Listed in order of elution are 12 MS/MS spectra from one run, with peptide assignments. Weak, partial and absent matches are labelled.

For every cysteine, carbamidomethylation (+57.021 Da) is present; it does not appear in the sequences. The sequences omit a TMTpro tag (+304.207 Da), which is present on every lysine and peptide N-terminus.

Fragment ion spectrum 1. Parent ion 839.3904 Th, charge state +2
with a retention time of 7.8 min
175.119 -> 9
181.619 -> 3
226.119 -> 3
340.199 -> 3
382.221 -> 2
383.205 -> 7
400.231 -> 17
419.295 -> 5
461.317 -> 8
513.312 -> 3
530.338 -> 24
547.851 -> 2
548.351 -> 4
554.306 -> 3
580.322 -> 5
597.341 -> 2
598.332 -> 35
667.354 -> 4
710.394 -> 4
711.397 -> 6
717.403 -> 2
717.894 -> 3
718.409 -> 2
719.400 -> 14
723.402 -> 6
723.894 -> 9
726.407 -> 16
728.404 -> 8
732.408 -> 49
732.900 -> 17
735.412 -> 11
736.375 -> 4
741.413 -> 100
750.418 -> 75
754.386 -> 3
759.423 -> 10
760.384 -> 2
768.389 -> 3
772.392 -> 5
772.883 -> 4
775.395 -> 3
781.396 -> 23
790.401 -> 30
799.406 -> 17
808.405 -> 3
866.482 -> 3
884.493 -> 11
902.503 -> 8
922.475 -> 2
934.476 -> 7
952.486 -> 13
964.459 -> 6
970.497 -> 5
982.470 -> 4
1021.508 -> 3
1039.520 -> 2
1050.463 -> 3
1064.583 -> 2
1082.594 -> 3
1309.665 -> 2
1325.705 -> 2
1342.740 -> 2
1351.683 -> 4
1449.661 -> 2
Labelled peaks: y1 +R at 175.119; y3 +PQ at 400.231; y9 at 1050.463; b1 +R at 461.317; y3-H2O at 382.221; y3-NH3 at 383.205; y5-H3PO4 at 580.322; y6-H3PO4 at 667.354; y7-H3PO4 at 754.386; y9-H3PO4 at 952.486; b2-H3PO4 at 530.338; b4-H2O at 808.405; b6-H3PO4 at 902.503; b6-H2O at 982.470; prec-H3PO4 2+ at 790.401
Shortlist:
#1 RS(ph)PTSSPT(ph)PQR	0.45
#2 RS(ph)PTSS(ph)PTPQR	0.45

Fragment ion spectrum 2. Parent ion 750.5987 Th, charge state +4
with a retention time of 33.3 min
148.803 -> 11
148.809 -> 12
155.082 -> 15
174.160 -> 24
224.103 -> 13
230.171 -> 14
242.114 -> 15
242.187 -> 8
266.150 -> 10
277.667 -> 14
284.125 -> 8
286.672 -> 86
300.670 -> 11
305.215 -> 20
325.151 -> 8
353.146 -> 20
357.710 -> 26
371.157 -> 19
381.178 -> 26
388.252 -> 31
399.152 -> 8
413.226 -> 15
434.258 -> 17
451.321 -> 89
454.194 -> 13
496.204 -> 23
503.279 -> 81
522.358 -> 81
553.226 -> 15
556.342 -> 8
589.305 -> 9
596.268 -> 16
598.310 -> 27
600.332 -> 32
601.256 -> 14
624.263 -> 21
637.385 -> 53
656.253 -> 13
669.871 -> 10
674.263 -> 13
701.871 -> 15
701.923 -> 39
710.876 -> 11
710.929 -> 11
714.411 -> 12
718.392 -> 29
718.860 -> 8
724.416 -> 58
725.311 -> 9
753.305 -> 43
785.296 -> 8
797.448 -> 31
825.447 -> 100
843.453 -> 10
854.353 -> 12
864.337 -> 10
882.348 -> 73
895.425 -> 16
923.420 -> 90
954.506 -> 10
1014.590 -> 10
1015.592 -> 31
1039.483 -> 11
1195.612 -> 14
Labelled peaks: y1 +K at 451.321; y2 +A at 522.358; y3 +D at 637.385; y4 +S at 724.416; y6 +ET at 954.506; y9 +PGS at 1195.612; y9 2+ at 598.310; b1 +E at 434.258; b2 +S(ph) at 601.256; b5 +PPQ at 923.420; y9-H2O 2+ at 589.305; b2-H3PO4 at 503.279; b3-H3PO4 at 600.332; b5-H3PO4 at 825.447; a5 at 895.425; int. PG at 155.082; int. PGS-H2O at 224.103; int. PGS at 242.114; int. PPA at 266.150; int. PAD at 284.125; int. EPGS at 371.157; int. PPAD at 381.178; int. PADD at 399.152; int. PPADD at 496.204; int. PPADDG at 553.226; cleaved tag at 305.215
Shortlist:
#1 ES(ph)PPQPPADDGAEEPGSETSDAK	0.90
Cleavages seen: 9 of 22
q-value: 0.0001

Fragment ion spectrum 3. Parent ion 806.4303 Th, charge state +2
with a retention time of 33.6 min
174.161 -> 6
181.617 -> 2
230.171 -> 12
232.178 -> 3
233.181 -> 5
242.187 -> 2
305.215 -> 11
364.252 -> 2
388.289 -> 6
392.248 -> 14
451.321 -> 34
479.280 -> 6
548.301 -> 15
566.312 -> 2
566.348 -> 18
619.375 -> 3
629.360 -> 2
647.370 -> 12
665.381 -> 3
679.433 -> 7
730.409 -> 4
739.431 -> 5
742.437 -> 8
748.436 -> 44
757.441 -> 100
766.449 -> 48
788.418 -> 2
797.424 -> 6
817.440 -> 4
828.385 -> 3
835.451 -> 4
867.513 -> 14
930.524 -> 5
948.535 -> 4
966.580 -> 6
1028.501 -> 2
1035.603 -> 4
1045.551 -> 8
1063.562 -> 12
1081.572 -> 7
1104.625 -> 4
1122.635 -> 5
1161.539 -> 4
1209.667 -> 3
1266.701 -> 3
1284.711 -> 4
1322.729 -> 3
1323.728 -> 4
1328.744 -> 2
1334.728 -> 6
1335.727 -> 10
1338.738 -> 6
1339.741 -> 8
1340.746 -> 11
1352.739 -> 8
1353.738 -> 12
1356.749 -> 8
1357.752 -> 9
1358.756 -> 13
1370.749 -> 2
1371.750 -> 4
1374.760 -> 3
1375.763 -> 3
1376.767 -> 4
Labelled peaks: y1 +K at 451.321; y2 +D at 566.348; y3 +I at 679.433; y5 +TS at 867.513; y6 +V at 966.580; b1 +S at 392.248; b2 +S at 479.280; b8 at 1161.539; y7-H3PO4 at 1035.603; y8-H3PO4 at 1122.635; b3-H3PO4 at 548.301; b4-H3PO4 at 647.370; b5-H2O at 828.385; b6-H3PO4 at 835.451; b7-H3PO4 at 948.535; b7-H2O at 1028.501; b8-H3PO4 at 1063.562; a1 at 364.252; prec-H3PO4 2+ at 757.441; prec-H2O 2+ at 797.424; cleaved tag at 305.215
Shortlist:
#1 SSS(ph)VTSIDK	0.98
Cleavages seen: 7 of 8

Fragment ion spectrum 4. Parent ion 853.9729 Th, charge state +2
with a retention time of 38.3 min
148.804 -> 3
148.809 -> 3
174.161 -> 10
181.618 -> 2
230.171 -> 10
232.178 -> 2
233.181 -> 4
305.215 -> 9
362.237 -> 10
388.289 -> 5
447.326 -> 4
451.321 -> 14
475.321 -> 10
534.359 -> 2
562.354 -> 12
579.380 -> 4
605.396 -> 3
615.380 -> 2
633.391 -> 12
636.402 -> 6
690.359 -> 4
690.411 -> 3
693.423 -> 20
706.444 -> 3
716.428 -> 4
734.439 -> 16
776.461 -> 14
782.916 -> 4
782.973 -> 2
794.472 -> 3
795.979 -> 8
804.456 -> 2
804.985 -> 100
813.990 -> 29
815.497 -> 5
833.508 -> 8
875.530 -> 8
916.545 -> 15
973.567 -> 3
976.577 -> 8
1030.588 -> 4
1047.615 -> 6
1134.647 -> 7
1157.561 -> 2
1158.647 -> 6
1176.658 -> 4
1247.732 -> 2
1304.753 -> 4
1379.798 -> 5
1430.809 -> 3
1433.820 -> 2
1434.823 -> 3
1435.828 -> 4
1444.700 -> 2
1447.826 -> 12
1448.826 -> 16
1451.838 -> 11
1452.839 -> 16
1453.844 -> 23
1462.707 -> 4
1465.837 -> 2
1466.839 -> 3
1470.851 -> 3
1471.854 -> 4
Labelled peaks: y1 +K at 451.321; y2 +Q at 579.380; y3 +G at 636.402; y4 +G at 693.423; b1 +G at 362.237; b2 +L at 475.321; b3 +S at 562.354; b4 +A at 633.391; b5 +T at 734.439; b6 +V at 833.508; y5-H3PO4 at 776.461; y6-H3PO4 at 875.530; y7-H3PO4 at 976.577; y8-H3PO4 at 1047.615; y9-H3PO4 at 1134.647; y10-H3PO4 at 1247.732; b4-H2O at 615.380; b5-H2O at 716.428; b6-H2O at 815.497; b7-H3PO4 at 916.545; b8-H3PO4 at 973.567; b9-H3PO4 at 1030.588; b10-H3PO4 at 1158.647; a2 at 447.326; a3 at 534.359; a4 at 605.396; a5 at 706.444; prec-H3PO4 2+ at 804.985; cleaved tag at 305.215
Shortlist:
#1 GLSATVT(ph)GGQK	0.99
Cleavages seen: 10 of 10
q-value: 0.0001

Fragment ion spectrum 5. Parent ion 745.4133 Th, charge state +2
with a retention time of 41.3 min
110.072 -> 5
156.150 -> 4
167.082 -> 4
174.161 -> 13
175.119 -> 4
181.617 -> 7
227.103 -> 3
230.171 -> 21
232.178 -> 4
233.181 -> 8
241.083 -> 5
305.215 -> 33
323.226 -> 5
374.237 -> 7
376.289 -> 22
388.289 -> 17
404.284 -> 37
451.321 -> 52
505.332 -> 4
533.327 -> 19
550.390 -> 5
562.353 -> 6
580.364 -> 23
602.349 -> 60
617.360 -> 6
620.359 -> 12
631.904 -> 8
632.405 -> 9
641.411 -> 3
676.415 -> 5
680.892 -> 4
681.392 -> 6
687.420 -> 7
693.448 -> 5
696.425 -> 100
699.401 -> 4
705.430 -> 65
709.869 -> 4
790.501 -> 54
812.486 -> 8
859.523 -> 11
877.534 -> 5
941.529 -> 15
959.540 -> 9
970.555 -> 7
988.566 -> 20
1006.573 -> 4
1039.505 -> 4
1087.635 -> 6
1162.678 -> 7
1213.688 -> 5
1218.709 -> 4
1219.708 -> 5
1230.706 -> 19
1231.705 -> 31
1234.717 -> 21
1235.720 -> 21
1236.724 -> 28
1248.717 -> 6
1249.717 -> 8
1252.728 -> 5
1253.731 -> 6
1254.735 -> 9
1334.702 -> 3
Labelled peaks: y1 +K at 451.321; y2 +E at 580.364; y3 +L at 693.448; y4 +P at 790.501; b1 +V at 404.284; b2 +E at 533.327; b6 at 1039.505; y2-H2O at 562.353; y5-H3PO4 at 859.523; y6-H3PO4 at 988.566; b3-H3PO4 at 602.349; b4-H3PO4 at 699.401; b5-H3PO4 at 812.486; b6-H3PO4 at 941.529; a1 at 376.289; a2 at 505.332; prec-H3PO4 2+ at 696.425; cleaved tag at 305.215
Shortlist:
#1 VES(ph)PLEK	0.99
Cleavages seen: 6 of 6
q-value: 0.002

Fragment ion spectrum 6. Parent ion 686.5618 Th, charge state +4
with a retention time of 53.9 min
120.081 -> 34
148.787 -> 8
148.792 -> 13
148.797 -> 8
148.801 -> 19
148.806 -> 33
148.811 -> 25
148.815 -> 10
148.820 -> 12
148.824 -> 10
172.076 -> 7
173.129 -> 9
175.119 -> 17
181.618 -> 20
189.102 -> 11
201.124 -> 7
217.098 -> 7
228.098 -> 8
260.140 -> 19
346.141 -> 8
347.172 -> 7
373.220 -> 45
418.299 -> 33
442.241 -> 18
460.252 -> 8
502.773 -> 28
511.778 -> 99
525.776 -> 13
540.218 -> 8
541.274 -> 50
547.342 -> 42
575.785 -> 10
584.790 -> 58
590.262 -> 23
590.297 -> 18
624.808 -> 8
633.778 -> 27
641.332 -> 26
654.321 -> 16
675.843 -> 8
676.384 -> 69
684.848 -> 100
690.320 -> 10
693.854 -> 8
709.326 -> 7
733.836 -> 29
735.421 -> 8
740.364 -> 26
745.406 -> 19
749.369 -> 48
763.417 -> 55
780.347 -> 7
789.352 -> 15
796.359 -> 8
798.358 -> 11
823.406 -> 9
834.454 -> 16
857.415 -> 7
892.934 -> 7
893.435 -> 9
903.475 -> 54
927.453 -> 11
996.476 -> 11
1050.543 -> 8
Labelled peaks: y1 +R at 175.119; y3 +PT at 373.220; y4 +S(ph) at 540.218; y10 2+ at 590.262; y11 2+ +S at 633.778; y12 2+ +L at 690.320; y13 2+ +S at 733.836; y14 2+ +E at 798.358; b1 +L at 418.299; b2 +E at 547.342; b3 +E at 676.384; b4 +S at 763.417; b5 +A at 834.454; b15 2+ at 996.476; y4-H3PO4 at 442.241; y6-H3PO4 at 654.321; y10-H3PO4 2+ at 541.274; y11-H3PO4 2+ at 584.790; y12-H3PO4 2+ at 641.332; y13-H3PO4 2+ at 684.848; y14-H3PO4 2+ at 749.369; y14-H2O 2+ at 789.352; b4-H2O at 745.406; b6-H3PO4 at 903.475; b7-H3PO4 at 1050.543; a4 at 735.421; int. SL-CO at 173.129; int. SL at 201.124; Imm-F at 120.081
Shortlist:
#1 LEESAS(ph)FESLSPSSRPDS(ph)PTR	0.98
Cleavages seen: 14 of 20
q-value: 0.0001

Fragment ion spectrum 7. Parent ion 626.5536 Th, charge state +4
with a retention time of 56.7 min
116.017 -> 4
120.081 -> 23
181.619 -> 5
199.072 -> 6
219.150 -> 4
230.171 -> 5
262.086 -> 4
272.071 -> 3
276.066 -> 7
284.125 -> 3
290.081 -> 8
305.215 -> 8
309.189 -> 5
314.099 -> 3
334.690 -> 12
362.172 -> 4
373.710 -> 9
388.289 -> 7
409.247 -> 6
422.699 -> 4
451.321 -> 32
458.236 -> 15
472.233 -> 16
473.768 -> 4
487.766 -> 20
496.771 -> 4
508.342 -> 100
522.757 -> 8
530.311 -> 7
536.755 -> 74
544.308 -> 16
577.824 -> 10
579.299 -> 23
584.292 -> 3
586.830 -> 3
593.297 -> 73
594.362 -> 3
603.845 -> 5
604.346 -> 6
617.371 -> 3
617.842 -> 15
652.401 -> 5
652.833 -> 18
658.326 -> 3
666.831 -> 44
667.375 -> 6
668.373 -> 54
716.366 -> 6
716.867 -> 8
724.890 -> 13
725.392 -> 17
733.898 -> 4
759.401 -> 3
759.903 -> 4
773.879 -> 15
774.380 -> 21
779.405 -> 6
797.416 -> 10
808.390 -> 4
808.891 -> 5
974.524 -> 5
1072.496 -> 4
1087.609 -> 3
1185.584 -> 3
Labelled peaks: y1 +K at 451.321; y2 +G at 508.342; y3 +C at 668.373; y3 2+ at 334.690; y4 +E at 797.416; b4 2+ at 422.699; b5 2+ +V at 472.233; b6 +E at 1072.496; b6 2+ at 536.755; b7 +I at 1185.584; b7 2+ at 593.297; b8 2+ +F at 666.831; b9 2+ +V at 716.366; b10 2+ +D at 773.879; y4-H2O at 779.405; b3-H3PO4 at 617.371; b3-H3PO4 2+ at 309.189; b4-H3PO4 2+ at 373.710; b6-H3PO4 at 974.524; b6-H3PO4 2+ at 487.766; b7-H3PO4 at 1087.609; b7-H3PO4 2+ at 544.308; b7-H2O 2+ at 584.292; b8-H3PO4 2+ at 617.842; b9-H3PO4 2+ at 667.375; b10-H3PO4 2+ at 724.890; int. CE-CO at 262.086; int. CE-H2O at 272.071; int. DC at 276.066; int. CE at 290.081; int. FVD at 362.172; Imm-F at 120.081; cleaved tag at 305.215; b9 2+ 13C at 716.867; b10-H3PO4 2+ 13C at 725.392; b10 2+ 13C at 774.380
Shortlist:
#1 RSS(ph)EVEIFVDCECGK	0.60
#2 RS(ph)SEVEIFVDCECGK	0.40

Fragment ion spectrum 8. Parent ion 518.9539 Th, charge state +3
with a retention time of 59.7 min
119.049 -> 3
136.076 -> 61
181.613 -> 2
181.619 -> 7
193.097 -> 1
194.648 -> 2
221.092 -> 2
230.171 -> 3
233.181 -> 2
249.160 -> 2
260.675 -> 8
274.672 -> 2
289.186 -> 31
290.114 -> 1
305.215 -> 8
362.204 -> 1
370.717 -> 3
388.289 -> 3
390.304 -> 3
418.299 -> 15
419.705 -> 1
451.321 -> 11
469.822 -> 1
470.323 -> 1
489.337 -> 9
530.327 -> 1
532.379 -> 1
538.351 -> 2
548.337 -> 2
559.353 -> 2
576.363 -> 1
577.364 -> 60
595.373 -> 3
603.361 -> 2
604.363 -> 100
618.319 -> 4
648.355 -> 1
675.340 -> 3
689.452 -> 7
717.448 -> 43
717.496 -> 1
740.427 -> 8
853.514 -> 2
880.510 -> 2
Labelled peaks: y1 +K at 451.321; y2 +S(ph) at 618.319; y3 +G at 675.340; y4 2+ +Y at 419.705; b1 +L at 418.299; b2 +A at 489.337; b3 +D at 604.363; b4 +L at 717.448; b5 +Y at 880.510; y2-H3PO4 2+ at 260.675; y3-H3PO4 at 577.364; y3-H3PO4 2+ at 289.186; y4-H3PO4 at 740.427; y4-H3PO4 2+ at 370.717; y5-H3PO4 at 853.514; a1 at 390.304; a3 at 576.363; a4 at 689.452; int. YG-CO at 193.097; int. YG at 221.092; Imm-Y at 136.076; cleaved tag at 305.215
Shortlist:
#1 LADLYGS(ph)K	0.99
Cleavages seen: 7 of 7
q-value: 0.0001

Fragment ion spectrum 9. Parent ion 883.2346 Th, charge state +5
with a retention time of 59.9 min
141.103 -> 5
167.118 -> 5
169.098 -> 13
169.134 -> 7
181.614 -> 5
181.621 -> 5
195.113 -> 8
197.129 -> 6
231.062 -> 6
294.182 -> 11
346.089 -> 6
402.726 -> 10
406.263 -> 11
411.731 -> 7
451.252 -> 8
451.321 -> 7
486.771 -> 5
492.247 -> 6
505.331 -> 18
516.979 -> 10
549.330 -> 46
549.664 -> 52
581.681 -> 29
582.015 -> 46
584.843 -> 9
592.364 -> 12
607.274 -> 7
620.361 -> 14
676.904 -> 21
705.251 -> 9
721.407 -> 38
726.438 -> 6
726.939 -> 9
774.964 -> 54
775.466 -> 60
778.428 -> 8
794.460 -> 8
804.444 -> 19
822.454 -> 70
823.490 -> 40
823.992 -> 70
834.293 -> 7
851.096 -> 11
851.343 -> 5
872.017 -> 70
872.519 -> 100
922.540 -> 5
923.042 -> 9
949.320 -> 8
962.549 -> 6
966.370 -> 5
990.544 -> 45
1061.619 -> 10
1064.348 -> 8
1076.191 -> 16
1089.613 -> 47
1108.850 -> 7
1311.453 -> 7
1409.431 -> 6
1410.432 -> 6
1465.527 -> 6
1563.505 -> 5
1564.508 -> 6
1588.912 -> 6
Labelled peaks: y1 +K at 451.321; y7 2+ at 584.843; y8 2+ +A at 620.361; y9 2+ +I at 676.904; y10 2+ +V at 726.438; y11 2+ +P at 774.964; y11 3+ at 516.979; y12 2+ +P at 823.490; y12 3+ at 549.330; y13 2+ +P at 872.017; y13 3+ at 581.681; y14 2+ +T at 922.540; b1 +T at 406.263; b2 +V at 505.331; b3 +S at 592.364; b4 +E at 721.407; b5 +T at 822.454; b7 +PA at 990.544; b8 +V at 1089.613; b5-H2O at 804.444; a5 at 794.460; a7 at 962.549; a8 at 1061.619; int. PA-CO at 141.103; int. PP-CO at 167.118; int. PA at 169.098; int. VP-CO at 169.134; int. PP at 195.113; int. VP at 197.129; int. DD at 231.062; int. VPP at 294.182; int. DDD at 346.089; int. PPVS(ph)ED at 705.251; y12 3+ 13C at 549.664; y13 3+ 13C at 582.015; y10 2+ 13C at 726.939; y11 2+ 13C at 775.466; y12 2+ 13C at 823.992; y13 2+ 13C at 872.519; y14 2+ 13C at 923.042
Shortlist:
#1 TVSETPAVPPVS(ph)EDEDDDDDATPPPVIAPRPEHTK	0.75
#2 TVSETPAVPPVSEDEDDDDDAT(ph)PPPVIAPRPEHTK	0.15

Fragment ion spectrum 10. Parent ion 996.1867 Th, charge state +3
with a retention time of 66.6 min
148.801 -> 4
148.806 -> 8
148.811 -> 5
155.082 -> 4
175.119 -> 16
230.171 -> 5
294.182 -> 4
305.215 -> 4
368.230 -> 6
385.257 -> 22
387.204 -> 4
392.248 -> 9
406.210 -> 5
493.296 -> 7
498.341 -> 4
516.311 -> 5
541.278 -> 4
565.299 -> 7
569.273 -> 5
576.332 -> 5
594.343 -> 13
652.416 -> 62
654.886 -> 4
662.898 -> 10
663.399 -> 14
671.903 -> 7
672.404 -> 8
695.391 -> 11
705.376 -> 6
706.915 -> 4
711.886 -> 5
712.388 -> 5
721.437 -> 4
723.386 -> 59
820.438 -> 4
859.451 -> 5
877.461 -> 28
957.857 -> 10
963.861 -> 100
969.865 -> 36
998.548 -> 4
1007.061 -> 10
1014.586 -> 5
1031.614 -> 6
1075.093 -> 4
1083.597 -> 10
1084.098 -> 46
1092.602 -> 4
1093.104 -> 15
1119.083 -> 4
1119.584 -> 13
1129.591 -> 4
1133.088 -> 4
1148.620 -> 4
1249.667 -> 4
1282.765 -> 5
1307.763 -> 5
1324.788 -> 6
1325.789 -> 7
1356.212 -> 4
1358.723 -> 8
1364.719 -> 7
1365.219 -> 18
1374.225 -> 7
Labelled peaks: y1 +R at 175.119; y3 +PI at 385.257; y4 +L at 498.341; y6 +PG at 652.416; y10 at 1129.591; y10 2+ at 565.299; y13 2+ +PPV at 711.886; b1 +S at 392.248; b2 +T at 493.296; b3 +T at 594.343; b4 +E at 723.386; b5 +P at 820.438; b6 +G at 877.461; y3-NH3 at 368.230; y7-H3PO4 at 721.437; y10-H3PO4 at 1031.614; y10-H3PO4 2+ at 516.311; y13-H3PO4 at 1324.788; y13-H3PO4 2+ at 662.898; y22-H3PO4 2+ at 1083.597; b3-H2O at 576.332; b4-H2O at 705.376; b6-H2O at 859.451; b20-H3PO4 2+ at 1119.083; a4 at 695.391; int. PG at 155.082; int. PPV at 294.182; int. PGPPG at 406.210; int. PGPPGY at 569.273; cleaved tag at 305.215; y13-H3PO4 2+ 13C at 663.399; y13 2+ 13C at 712.388; y13-H3PO4 13C at 1325.789
Shortlist:
#1 STTEPGPPGYSVSPPVPGRS(ph)PGLPIR	0.99
Cleavages seen: 12 of 25
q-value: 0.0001

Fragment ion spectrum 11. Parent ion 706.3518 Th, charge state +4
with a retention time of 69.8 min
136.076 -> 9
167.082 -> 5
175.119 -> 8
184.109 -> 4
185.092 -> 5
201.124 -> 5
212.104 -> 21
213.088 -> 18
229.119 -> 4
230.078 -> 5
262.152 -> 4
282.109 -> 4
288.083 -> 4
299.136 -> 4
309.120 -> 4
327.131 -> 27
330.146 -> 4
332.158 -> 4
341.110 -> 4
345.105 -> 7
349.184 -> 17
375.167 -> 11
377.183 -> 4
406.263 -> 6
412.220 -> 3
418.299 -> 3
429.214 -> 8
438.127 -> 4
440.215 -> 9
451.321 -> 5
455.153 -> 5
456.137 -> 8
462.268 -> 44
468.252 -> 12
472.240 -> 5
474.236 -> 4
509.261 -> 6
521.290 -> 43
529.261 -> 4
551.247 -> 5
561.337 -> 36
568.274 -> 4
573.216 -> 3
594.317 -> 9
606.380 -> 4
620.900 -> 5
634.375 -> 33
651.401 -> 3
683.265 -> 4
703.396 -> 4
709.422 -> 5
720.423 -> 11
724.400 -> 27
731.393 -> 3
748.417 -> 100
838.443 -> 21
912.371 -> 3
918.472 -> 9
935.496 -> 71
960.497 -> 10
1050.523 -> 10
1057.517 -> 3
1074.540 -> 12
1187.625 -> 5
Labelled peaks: y1 +R at 175.119; y2 +S at 262.152; y3 +S at 349.184; y4 +L at 462.268; y5 +V at 561.337; y6 +Y at 724.400; y7 +N at 838.443; y8 +P at 935.496; y8 2+ at 468.252; y9 +D at 1050.523; b1 +T at 406.263; b2 +D at 521.290; b3 +L at 634.375; b4 +N at 748.417; b6 +PD at 960.497; b7 +N at 1074.540; b8 +L at 1187.625; y3-NH3 at 332.158; y8-NH3 at 918.472; b4-NH3 at 731.393; b7-NH3 at 1057.517; a3 at 606.380; a4 at 720.423; int. NP-CO at 184.109; int. PD-CO at 185.092; int. LS at 201.124; int. NP at 212.104; int. PD at 213.088; int. DL at 229.119; int. DN at 230.078; int. GDD at 288.083; int. NPD at 327.131; int. GGDD at 345.105; int. PNY at 375.167; int. NYV at 377.183; int. DLNP at 440.215; int. PNYV at 474.236; int. PDNLQ at 568.274; Imm-Y at 136.076
Shortlist:
#1 TDLNPDNLQGGDDLDPNYVLSSR	0.99
Cleavages seen: 16 of 22
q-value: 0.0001

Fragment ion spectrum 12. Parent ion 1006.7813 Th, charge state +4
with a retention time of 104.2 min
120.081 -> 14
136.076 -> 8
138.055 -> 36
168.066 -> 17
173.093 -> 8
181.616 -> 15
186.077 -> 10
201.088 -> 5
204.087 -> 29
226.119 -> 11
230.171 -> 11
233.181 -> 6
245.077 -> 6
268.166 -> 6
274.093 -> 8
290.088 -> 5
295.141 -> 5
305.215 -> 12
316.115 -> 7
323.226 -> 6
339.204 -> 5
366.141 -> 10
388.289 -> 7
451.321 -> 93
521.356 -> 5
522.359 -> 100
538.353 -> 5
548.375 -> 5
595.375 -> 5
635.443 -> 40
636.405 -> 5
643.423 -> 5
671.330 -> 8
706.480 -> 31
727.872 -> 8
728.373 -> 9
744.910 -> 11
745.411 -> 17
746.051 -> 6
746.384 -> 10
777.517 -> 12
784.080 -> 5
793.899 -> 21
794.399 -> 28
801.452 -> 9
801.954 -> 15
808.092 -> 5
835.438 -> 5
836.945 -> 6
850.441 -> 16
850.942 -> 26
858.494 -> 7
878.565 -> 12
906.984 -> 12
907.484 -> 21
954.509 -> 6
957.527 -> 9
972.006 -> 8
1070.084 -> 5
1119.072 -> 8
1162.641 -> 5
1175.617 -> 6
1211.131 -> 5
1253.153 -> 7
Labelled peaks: y1 +K at 451.321; y2 +A at 522.359; y3 +L at 635.443; y4 +A at 706.480; y5 +A at 777.517; y6 +T at 878.565; b5 at 954.509; b12 2+ at 793.899; b13 2+ +L at 850.441; b14 2+ +L at 906.984; b3-H3PO4 at 643.423; b10-H2O 2+ at 671.330; b11-H2O 2+ at 727.872; b12-H3PO4 2+ at 744.910; b13-H3PO4 2+ at 801.452; int. AT at 173.093; int. AE at 201.088; int. PQ at 226.119; int. ED at 245.077; int. AED at 316.115; int. PQL at 339.204; cleaved tag at 305.215; b11-H2O 2+ 13C at 728.373; b12-H3PO4 2+ 13C at 745.411; b12 2+ 13C at 794.399; b13-H3PO4 2+ 13C at 801.954; b13 2+ 13C at 850.942; b14 2+ 13C at 907.484
Shortlist:
#1 RLS(ph)NVSSSGSINLLES(ph)PQLATLAEDVTAALAK	0.25
#2 RLSNVSSSGS(ph)INLLES(ph)PQLATLAEDVTAALAK	0.15
#3 RLSNVSSS(ph)GSINLLES(ph)PQLATLAEDVTAALAK	0.15
#4 RLSNVSS(ph)SGSINLLES(ph)PQLATLAEDVTAALAK	0.15

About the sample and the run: Sampled organism(s): Mus musculus. The study tests whether chronic continuous hypoxia (11% oxygen) prevents neurodegeneration in a mouse Parkinson's disease model made by intrastriatal injection of alpha-synuclein preformed fibrils, with alpha-synuclein monomer as the control. Substantia nigra proteomes and phosphoproteomes from four groups (monomer or fibril injection, each under normoxia or hypoxia) were quantified by TMTpro multiplexing. The protease here was trypsin. Fragmentation type: HCD.